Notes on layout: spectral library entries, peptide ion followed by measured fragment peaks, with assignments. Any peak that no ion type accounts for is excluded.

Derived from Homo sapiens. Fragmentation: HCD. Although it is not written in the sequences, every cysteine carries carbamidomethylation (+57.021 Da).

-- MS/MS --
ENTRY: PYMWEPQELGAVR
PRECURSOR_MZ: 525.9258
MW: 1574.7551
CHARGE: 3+
mz	INTENSITY (%)	annotation
136.076	3	imm(Y)
175.119	15	y1
226.119	32	internal PQ
233.129	12	a2
258.108	4	internal QE
261.123	18	b2
274.188	9	y2
316.129	3	internal WE
318.128	3	internal MW
345.225	7	y3
355.161	29	internal EPQ
392.165	12	b3
402.246	100	y4
447.170	2	internal MWE
515.331	44	y5
578.244	10	b4
626.369	3	y6-H2O
644.372	46	y6
689.278	3	b5-H2O
707.284	33	b5
755.414	4	y7-NH3
772.430	7	y7
869.491	3	y8
1061.450	8	b8
Conf.: 99%

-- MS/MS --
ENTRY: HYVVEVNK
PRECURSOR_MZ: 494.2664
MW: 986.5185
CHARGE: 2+
mz	INTENSITY (%)	annotation
110.072	93	imm(H)
129.102	39	y1-H2O
130.086	9	y1-NH3
136.076	4	imm(Y)
147.113	22	y1
244.129	7	y2-NH3
261.156	30	y2
273.135	47	a2
301.130	100	b2
328.188	7	internal VVE
360.226	28	y3
382.187	20	b3-H2O
400.197	15	b3
499.266	6	b4
588.337	18	y5
628.306	29	b5
687.404	57	y6
727.375	17	b6
850.468	44	y7
Conf.: 99%

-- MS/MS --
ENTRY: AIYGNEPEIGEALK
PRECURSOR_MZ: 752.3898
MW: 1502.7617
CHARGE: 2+
mz	INTENSITY (%)	annotation
102.055	4	imm(E)
129.102	12	y1-H2O
130.086	10	y1-NH3
136.076	95	imm(Y)
147.113	12	y1
157.134	61	a2
172.071	3	internal GN
185.129	30	b2
187.071	3	internal GE
193.097	3	internal YG-CO
216.099	3	internal NE-CO
221.091	11	internal YG
226.083	3	internal NE-H2O
227.102	8	internal EP
240.097	3	internal GEA-H2O
244.092	11	internal NE
258.107	4	internal GEA
260.196	4	y2
301.113	8	internal GNE
331.234	8	y3
335.135	16	internal YGN
464.178	19	internal YGNE
502.225	3	b5-NH3
517.297	26	y5
519.251	4	b5
526.252	3	internal PEIGE
597.286	7	internal PEIGEA
630.382	17	y6
631.274	4	b6-NH3
648.292	4	b6
651.312	3	y12-H2O^2+
660.325	3	y12^2+
660.826	4	y12^2+ isotope
759.431	7	y7
856.478	100	y8
967.503	4	y9-H2O
968.485	10	y9-NH3
985.506	12	y9
1099.551	9	y10
1156.587	30	y11
1319.622	11	y12
1320.633	13	y12 isotope
Conf.: 99%

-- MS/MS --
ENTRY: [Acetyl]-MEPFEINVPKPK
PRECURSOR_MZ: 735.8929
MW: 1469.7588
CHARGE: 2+
mz	INTENSITY (%)	annotation
120.082	7	imm(F)
129.103	6	y1-H2O
146.064	17	a1
147.114	3	y1
174.060	28	b1
199.110	1	internal EP-CO
209.093	2	internal EP-H2O
217.135	23	internal PF-CO
226.156	26	y2-H2O
227.104	1	internal EP
244.167	44	y2
245.130	21	internal PF
277.120	9	internal FE
303.103	14	b2
325.225	1	internal VPK
356.161	2	internal EPF-H2O
357.178	1	internal EIN
372.261	4	y3
374.173	40	internal EPF
400.155	6	b3
451.304	3	y4-H2O
469.316	62	y4
487.259	9	internal PFEI
503.217	4	internal EPFE
519.231	1	a4
536.319	5	y9^2+
547.224	3	b4
568.386	11	y5
575.838	6	y10-H2O^2+
576.335	9	y10-NH3^2+
584.844	100	y10^2+
601.302	12	internal PFEIN
640.360	18	y11-H2O^2+
649.366	5	y11^2+
676.266	7	b5
682.430	32	y6
700.371	16	internal PFEINV
726.884	1	prec-H2O^2+
778.487	1	y7-NH3
789.349	3	b6
795.513	34	y7
906.552	3	y8-H2O
907.541	4	y8-NH3
924.557	35	y8
1002.462	5	b8
1054.606	2	y9-NH3
1071.628	21	y9
1150.658	1	y10-H2O
1151.664	2	y10-NH3
1168.681	56	y10
1279.709	3	y11-H2O
1297.720	4	y11
Conf.: 99%